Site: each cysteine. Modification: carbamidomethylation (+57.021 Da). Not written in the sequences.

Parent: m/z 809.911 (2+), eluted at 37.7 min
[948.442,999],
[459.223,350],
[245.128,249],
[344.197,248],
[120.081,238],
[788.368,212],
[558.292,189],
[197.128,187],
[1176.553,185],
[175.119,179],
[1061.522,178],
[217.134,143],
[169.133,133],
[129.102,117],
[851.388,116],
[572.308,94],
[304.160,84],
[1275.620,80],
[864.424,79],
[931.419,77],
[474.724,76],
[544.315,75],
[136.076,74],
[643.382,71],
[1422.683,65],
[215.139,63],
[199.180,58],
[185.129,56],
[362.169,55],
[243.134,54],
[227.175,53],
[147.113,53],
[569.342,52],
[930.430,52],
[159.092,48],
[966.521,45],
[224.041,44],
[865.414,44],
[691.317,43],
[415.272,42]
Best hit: VPFVDIPPSSFEER
Confidence: near certain, 99%
PTMs: none | Chemical formula: C75H111N17O23 | Intensity explained: 76% | Backbone bonds with an ion: 8 of 13 | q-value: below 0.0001
Identified fragments: F immonium = 120.081; a2 = 169.133; y1 = 175.119; b2 = 197.128; internal-PF-CO = 217.134; internal-PF = 245.128; y2 = 304.160; b3 = 344.197; internal-FVD = 362.169; internal-PFVD = 459.223; y8²⁺ = 474.724; b5 = 558.292; internal-PFVDI = 572.308; y7 = 851.388; y8-H2O = 930.430; y8-NH3 = 931.419; y8 = 948.442; y9 = 1061.522; y10 = 1176.553; y11 = 1275.620; y12 = 1422.683

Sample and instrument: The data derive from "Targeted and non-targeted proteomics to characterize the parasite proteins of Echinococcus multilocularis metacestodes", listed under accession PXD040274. The analysed material came from Echinococcus multilocularis. Conditions of this sample: material: metacestode vesicle tissue; method: nanoLC C18, Q Exactive, data-dependent label-free. The proteins were cleaved with trypsin. Fragmentation method: HCD.